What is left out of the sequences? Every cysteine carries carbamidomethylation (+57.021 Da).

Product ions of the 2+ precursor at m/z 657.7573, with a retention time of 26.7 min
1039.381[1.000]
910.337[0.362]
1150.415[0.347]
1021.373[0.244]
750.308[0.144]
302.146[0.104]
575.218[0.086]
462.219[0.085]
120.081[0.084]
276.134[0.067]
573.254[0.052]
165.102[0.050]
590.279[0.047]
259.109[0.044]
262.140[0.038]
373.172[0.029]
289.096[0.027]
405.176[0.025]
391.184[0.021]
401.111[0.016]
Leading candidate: FQECCQAEDK, confident
Modifications: only the fixed ones; Monoisotopic mass: 1313.5016 Da; Error: -1.2 ppm; Matched intensity: 82%; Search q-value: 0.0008; From protein: Albumin (ALB, P02769); Residues: 188-197; Species: Bos taurus; Precursor neutral mass: 1313.500 Da; Peptide ends: one end was not made by the enzyme; Residues whose order the peaks leave open: F1-Q2, D9-K10
Marked peaks:
* 120.08 = F immonium
* 259.11 = b2-NH3
* 262.14 = y2
* 276.13 = b2
* 289.10 = int(CQ)
* 373.17 = y3-H2O
* 391.18 = y3
* 405.18 = b3
* 462.22 = y4
* 573.25 = y5-NH3
* 575.22 = y9-H2O++
* 590.28 = y5
* 750.31 = y6
* 910.34 = y7
* 1021.37 = y8-H2O
* 1039.38 = y8

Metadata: Sample source (organism): Homo sapiens. Recorded for this sample: clinical group: ovarian cancer metastasis; extract: ECM enrichment, urea solubilization, trypsin digest. The proteins had been digested by trypsin. The instrument in this experiment was Q Exactive.